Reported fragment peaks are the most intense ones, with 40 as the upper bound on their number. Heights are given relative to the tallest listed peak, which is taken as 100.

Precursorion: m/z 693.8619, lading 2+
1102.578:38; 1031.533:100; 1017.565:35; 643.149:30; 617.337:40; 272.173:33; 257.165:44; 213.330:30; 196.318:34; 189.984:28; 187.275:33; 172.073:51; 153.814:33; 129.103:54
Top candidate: GNLASEIADMLPR
Confidence: good, 90%
Close rivals: none in contention
PTMs: none | Molecular formula: C58H99N17O20S | Precursor mass error: +8.6 ppm | Share of listed intensity explained: 46% | Bonds covered: 4 of 12 | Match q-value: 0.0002 | Protein match: Bifunctional NAD(P)H-hydrate repair enzyme (nnrD, A0A4P6HJD6) | Position in protein: 498-510
Fragment assignments: 272.17 [y2]; 1031.53 [y9]; 1102.58 [y10]; 172.07 [b2]; 257.17 [a3]

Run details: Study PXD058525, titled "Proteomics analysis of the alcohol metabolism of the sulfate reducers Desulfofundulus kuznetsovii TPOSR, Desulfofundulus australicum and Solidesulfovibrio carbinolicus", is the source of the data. The sample: material: cells; genotype: wild type; treatment: electron donor: ethanol; dose: 20 mM; medium: sulfate basal medium with cobalt and vitamin B12; time: mid-exponential phase. Enzyme used for proteolysis: trypsin. The spectra come from Orbitrap Exploris 480, and fragmentation was by HCD.